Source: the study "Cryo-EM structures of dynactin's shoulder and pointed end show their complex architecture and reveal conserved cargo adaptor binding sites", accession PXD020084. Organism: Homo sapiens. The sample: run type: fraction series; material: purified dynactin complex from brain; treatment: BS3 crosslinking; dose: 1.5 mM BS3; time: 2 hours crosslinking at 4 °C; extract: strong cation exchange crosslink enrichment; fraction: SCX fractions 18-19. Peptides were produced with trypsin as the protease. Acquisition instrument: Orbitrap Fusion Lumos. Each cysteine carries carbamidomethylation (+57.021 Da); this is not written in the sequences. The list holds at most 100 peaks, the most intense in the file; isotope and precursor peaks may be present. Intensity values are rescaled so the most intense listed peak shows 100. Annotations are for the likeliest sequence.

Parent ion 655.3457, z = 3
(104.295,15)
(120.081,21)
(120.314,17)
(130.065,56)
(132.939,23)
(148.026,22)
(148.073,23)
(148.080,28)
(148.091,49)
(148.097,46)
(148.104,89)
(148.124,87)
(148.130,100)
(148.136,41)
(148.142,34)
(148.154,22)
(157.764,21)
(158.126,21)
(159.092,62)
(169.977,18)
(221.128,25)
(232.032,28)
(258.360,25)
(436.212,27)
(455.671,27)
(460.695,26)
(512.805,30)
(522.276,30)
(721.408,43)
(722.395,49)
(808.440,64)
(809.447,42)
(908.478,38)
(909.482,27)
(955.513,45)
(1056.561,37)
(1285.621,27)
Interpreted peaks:
ion	m/z
Imm-F	120.08
Imm-W	159.09
b5	522.28
y7	721.41
b7	722.40
y8	808.44
y8 isotope	809.45
b8	908.48
b8 isotope	909.48
y9	955.51
y10	1056.56
Peptide matches:
#1 RPPGNISWTFSSSSLSIK (90%)
Calculated monoisotopic mass: 1963.0163 Da; Source protein: Contactin-2 (CNTN2, Q02246); Location: 914-931; Observed mass: 1963.015 Da; Residues whose order the peaks leave open: R1-N5, I6-S7, S12-K18